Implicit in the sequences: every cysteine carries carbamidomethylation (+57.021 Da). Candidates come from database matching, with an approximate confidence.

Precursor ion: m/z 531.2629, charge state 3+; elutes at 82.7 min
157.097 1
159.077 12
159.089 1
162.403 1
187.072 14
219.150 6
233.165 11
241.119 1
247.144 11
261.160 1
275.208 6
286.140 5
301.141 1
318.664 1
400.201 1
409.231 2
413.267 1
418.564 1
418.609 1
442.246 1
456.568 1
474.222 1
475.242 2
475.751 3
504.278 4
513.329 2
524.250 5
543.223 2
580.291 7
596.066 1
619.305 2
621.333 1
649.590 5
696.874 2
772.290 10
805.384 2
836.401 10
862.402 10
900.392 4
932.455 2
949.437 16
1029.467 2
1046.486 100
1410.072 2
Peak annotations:
275.208,y2
504.278,y4
619.305,y5
805.384,y6
862.402,y7
949.437,y8
1046.486,y9
580.291,y10(2+)
187.072,b2
286.140,b3
1029.467,y9-17
159.077,a2
219.150,int(VF-28)
233.165,int(FI-28)
247.144,int(VF)
261.160,int(FI)
543.223,int(PSGWD)
159.089,Imm-W
Peptide matches: {"DAVFIPSGWDNDKK": 0.99}
Mods: none; Monoisotopic mass: 1590.7678 Da; Error: -0.6 ppm; Intensity explained: 77%; Bonds covered: 10 of 13; Observed mass: 1590.767 Da; Residues whose order the peaks leave open: D1-A2, N11-D12

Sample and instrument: Organism: Carassius carassius. Sample details: material: brain; extract: phosphopeptides (TiO2 enrichment). The sample was digested using trypsin. For these measurements the instrument was Q Exactive.